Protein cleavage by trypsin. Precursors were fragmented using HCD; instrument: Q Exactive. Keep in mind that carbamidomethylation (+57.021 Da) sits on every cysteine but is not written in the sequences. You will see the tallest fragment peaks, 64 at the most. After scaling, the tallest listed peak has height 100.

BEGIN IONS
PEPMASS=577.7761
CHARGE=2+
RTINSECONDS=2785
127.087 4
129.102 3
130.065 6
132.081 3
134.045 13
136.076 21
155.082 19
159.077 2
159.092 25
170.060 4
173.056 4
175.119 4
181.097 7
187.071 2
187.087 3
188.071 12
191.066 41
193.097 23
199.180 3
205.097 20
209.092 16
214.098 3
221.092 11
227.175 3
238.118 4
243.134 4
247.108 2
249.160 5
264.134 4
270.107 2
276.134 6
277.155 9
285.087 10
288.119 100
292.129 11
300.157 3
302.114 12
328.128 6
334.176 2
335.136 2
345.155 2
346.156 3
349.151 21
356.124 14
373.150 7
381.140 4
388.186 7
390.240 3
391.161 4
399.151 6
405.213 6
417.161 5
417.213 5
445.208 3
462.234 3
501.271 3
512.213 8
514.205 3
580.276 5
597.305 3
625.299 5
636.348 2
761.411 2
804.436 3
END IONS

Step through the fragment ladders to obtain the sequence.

Neutral precursor mass: 1153.538 Da, from m/z 577.7761 at charge 2+.

In the y series, reading runs from the C-terminus and begins at water plus a proton (19.018):
y1 134.045: +115.027 = D
y2 191.066: +57.021 = G
y3 288.119: +97.053 = P
y4 417.161: +129.042 = E
Difference between MH+ and the last y ion: 737.38 = unidentified residues

Take a proton (1.007) as the start and read the b series from the N-terminus:
b2 221.092: +220.085 = tentatively G + Y, order unknown
b3 349.151: +128.059 = Q
b4 512.213: +163.062 = Y
b5 625.299: +113.086 = L/I

From b 625.299, y 417.161 and the neutral mass: 113.09 = L/I

Combined: [220.085 Da]QYLLEPGD. These steps give only the mass of each gap. Each L may be isoleucine.

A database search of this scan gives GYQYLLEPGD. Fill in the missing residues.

220.085: GY, 220.085 by calculation
Total: 1153.529 Da calculated, 1153.538 Da from the precursor.

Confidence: confident, 99%
Annotation: 127.087 internal PG-CO, 134.045 y1, 136.076 imm Y, 155.082 internal PG, 173.056 y2-H2O, 191.066 y2, 193.097 a2, 199.180 internal LL-CO, 221.092 b2, 227.175 internal LL, 243.134 internal LE, 249.160 internal YL-CO, 264.134 internal YQ-CO, 270.107 y3-H2O, 277.155 internal YL, 288.119 y3, 292.129 internal YQ, 349.151 b3, 390.240 internal YLL, 399.151 y4-H2O, 405.213 internal QYL, 417.161 y4, 512.213 b4, 597.305 a5, 625.299 b5